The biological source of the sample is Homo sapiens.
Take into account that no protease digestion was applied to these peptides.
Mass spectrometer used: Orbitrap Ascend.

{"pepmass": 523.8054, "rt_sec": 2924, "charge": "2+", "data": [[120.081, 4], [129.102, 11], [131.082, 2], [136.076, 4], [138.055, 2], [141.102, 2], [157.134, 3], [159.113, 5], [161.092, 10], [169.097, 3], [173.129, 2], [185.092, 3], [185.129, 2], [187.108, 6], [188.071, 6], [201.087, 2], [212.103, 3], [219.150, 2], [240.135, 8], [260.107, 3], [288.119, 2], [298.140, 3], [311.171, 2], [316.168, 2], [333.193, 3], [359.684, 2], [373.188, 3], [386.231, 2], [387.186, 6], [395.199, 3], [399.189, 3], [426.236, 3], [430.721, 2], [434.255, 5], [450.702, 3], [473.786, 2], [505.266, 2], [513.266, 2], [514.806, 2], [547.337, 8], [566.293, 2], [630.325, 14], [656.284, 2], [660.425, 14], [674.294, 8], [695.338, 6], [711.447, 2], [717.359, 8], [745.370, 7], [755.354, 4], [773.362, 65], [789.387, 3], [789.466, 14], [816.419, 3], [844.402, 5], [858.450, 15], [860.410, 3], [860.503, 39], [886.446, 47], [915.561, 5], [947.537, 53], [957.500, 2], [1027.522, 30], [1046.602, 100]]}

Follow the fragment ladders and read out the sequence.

The neutral mass of the precursor (m/z 523.8054, 2+) is 1045.596 Da.

y series (read from the C-terminus; start 19.018, water plus a proton):
y? 434.255: +415.237 = residues left unassigned
y? 547.337: +113.082 = L/I
y? 660.425: +113.088 = L/I
y? 789.466: +129.041 = E
y? 860.503: +71.037 = A
y? 947.537: +87.034 = S
MH+ - last y ion: 99.07 = V

In the b series, reading runs from the N-terminus and begins at a proton (1.007):
b2 187.108: +186.101 = possibly S + V (order not shown)
b4 387.186: +200.078 = possibly A + E, or C + P (order not shown)

These steps get as far as VSAELL<415.237>, leaving the gaps open. L = Leu or Ile.

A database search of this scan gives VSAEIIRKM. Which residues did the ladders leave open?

Gap 415.237 -> RKM (415.237)
Whole peptide: calculated 1045.595 Da, measured 1045.596.

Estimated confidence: 99%
Peaks accounted for: 159.113 = a2; 169.097 = b2-H2O; 187.108 = b2; 240.135 = b3-H2O; 288.119 = internal SAE; 386.231 = y6-H2O^2; 387.186 = b4; 434.255 = y3; 547.337 = y4; 660.425 = y5; 789.466 = y6; 860.503 = y7; 947.537 = y8; 1046.602 = p